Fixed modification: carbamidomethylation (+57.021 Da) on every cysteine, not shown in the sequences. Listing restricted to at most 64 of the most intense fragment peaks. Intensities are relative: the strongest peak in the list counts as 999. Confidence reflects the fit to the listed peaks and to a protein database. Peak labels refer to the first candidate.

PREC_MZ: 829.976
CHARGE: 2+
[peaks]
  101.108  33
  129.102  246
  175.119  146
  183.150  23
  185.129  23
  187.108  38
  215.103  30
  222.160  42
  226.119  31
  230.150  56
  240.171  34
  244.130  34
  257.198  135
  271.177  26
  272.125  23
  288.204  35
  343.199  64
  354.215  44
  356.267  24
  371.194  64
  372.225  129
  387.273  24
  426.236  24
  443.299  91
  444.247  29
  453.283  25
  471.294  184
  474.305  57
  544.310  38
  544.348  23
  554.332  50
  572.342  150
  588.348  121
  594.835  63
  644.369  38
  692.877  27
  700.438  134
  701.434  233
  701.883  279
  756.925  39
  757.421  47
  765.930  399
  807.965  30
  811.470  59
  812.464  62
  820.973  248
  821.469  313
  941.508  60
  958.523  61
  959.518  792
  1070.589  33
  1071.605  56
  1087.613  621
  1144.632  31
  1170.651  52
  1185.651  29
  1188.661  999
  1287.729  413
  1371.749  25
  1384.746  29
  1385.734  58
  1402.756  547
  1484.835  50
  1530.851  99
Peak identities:
- y1, 175.12
- y2, 288.20
- y6++, 372.23
- y8, 959.52
- y9, 1087.61
- y9++, 544.31
- y2-NH3, 271.18
- y8-H2O, 941.51
- y9-NH3, 1070.59
- imm K, 101.11
Proposed sequence: [Acetyl]-LIM[Oxidation]RKESDLNLIR (confidence 90%)
Explained intensity: 24%; Backbone bonds with an ion: 5 of 12; Order taken from the database: L1-R4, E6-S7, D8-L11

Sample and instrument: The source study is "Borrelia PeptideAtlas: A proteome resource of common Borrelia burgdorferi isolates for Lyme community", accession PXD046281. Taxonomy: Borreliella burgdorferi. Conditions of this sample: run type: fraction series; strain: B31-5A4; extract: total proteome, high pH reversed-phase fractionation; fraction: fraction 7.